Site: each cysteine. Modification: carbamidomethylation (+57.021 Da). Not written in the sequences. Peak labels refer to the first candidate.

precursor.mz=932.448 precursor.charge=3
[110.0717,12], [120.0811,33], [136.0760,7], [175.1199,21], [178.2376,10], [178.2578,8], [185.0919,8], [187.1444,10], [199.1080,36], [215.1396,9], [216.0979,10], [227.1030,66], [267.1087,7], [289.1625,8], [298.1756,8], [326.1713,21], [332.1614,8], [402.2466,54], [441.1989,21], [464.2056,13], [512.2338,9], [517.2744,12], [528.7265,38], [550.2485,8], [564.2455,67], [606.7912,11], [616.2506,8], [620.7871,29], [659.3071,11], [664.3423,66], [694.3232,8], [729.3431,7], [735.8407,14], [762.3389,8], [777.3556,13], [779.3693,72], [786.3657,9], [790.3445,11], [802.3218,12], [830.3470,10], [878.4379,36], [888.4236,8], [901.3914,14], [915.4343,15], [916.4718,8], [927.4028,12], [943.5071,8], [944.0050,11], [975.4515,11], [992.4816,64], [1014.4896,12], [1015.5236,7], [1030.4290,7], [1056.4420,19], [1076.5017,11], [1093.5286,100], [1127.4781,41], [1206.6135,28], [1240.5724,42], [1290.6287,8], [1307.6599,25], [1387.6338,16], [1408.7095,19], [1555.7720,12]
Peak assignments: 175.1199 -> y1; 289.1625 -> y2; 402.2466 -> y3; 517.2744 -> y4; 664.3423 -> y5; 779.3693 -> y6; 878.4379 -> y7; 992.4816 -> y8; 1093.5286 -> y9; 1206.6135 -> y10; 1307.6599 -> y11; 1408.7095 -> y12; 1555.7720 -> y13; 227.1030 -> b2; 326.1713 -> b3; 441.1989 -> b4; 512.2338 -> b5; 659.3071 -> b6; 790.3445 -> b7; 927.4028 -> b8; 464.2056 -> b8++; 1056.4420 -> b9; 528.7265 -> b9++; 1127.4781 -> b10; 564.2455 -> b10++; 1240.5724 -> b11; 620.7871 -> b11++; 1387.6338 -> b12; 694.3232 -> b12++; 762.3389 -> y6-NH3; 975.4515 -> y8-NH3; 1076.5017 -> y9-NH3; 1290.6287 -> y11-NH3; 735.8407 -> b13-H2O++; 786.3657 -> b14-H2O++; 199.1080 -> a2; 298.1756 -> a3; 187.1444 -> int TL-CO; 215.1396 -> int TL; 216.0979 -> int TN; 267.1087 -> int HE; 110.0717 -> imm(H); 120.0811 -> imm(F)
Match: PEVDAFMHEALFTTLTNVDFDLNR (99%)
Mods: none
Molecular formula: C125H187N31O40S
Theoretical neutral mass: 2794.3272 Da
Cleavages seen: 22 of 23
Precursor neutral mass: 2794.322 Da
Cleavage: one end was not made by the enzyme

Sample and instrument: Species: Moorella thermoacetica ATCC 39073. Experimental condition: strain: ATCC 39073. Enzyme: trypsin. Instrument = Orbitrap Fusion Lumos; fragmentation = HCD.